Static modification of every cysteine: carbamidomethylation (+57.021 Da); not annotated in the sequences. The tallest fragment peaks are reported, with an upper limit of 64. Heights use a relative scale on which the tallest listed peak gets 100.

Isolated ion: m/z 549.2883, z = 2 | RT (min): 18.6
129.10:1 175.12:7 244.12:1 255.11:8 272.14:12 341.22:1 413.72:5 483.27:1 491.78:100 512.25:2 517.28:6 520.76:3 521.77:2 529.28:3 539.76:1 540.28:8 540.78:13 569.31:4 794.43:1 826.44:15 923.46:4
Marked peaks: 491.78 is y8^2; 826.44 is y7; 540.78 is parent-17^2; 272.14 is b2; 540.28 is parent-18^2; 255.11 is b2-17; 175.12 is y1; 413.72 is y7^2; 923.46 is b8; 569.31 is b5; 529.28 is y4; 512.25 is y4-17; 483.27 is y8-17^2
Putative IDs:
- DRPSLPQER, confident
Mods: none
Calculated monoisotopic mass: 1096.5625 Da
Explained intensity: 91%
Bond coverage: 4 of 8
Stretches of unproven order: P3-L5, P6-E8

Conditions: Recorded for this sample: run type: standard. Ion dissociation was performed by HCD. Material: synthetic peptides.